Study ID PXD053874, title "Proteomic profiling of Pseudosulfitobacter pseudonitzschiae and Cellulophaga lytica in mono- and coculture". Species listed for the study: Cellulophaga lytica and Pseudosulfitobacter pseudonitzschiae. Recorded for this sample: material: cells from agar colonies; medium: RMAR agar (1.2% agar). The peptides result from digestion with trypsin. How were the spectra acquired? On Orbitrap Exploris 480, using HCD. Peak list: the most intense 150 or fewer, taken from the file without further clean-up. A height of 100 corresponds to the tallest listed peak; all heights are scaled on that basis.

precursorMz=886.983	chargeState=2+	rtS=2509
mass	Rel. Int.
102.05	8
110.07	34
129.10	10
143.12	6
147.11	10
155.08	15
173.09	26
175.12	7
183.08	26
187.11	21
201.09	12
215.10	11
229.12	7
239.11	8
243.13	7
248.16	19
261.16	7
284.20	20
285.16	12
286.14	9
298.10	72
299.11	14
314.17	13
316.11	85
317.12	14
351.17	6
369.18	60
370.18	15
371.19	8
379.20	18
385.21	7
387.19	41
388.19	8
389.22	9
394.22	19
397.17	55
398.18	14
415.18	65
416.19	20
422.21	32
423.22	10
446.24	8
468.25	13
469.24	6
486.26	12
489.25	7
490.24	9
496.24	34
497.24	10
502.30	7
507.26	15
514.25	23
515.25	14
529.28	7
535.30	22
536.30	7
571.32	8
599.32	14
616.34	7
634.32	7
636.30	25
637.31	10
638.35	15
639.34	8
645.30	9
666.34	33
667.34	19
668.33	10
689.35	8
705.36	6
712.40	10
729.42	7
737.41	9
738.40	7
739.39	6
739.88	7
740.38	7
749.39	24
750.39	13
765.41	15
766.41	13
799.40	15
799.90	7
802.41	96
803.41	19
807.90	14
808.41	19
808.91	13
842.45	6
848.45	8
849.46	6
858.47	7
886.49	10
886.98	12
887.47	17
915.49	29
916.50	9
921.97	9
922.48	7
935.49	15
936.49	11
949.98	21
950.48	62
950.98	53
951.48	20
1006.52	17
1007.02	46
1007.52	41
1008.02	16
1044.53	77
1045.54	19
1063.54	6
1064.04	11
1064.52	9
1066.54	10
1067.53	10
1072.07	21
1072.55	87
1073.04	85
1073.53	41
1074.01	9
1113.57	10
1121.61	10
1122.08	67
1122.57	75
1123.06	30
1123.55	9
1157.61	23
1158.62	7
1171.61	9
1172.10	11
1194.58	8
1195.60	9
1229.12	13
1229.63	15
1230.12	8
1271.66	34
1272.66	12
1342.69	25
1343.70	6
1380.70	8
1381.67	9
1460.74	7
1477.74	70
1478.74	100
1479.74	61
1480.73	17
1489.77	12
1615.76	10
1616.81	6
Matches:
* GIIFANIELPAGSSLDR 0.99
Modifications: none | Elemental formula: C79H129N21O25 | Bond coverage: 10 of 16 | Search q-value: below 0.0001 | Order taken from the database: G1-I3, G12-D16
Annotation: 102.05 -> E immonium, 143.12 -> a2, 175.12 -> y1, 284.20 -> b3, 502.30 -> b5, 599.32 -> b6-17, 616.34 -> b6, 634.32 -> y6, 705.36 -> y7, 712.40 -> b7-17, 729.42 -> b7, 802.41 -> y8, 803.41 -> y8 iso1, 858.47 -> b8, 886.98 -> precursor^2, 915.49 -> y9, 916.50 -> y9 iso1, 1044.53 -> y10, 1045.54 -> y10 iso1, 1157.61 -> y11, 1158.62 -> y11 iso1, 1271.66 -> y12, 1272.66 -> y12 iso1, 1342.69 -> y13, 1343.70 -> y13 iso1, 1489.77 -> y14
Probably co-isolated: EADVVMLGNLHPSVQMSVIEQMTK (3+, m/z 886.11): 147.11 -> y1, 201.09 -> b2, 248.16 -> y2, 316.11 -> b3, 379.20 -> y3, 415.18 -> b4, 514.25 -> b5, 636.30 -> y5, 645.30 -> b6, 749.39 -> y6, 848.45 -> y7, 935.49 -> y8, 1194.58 -> y10, 1477.74 -> y13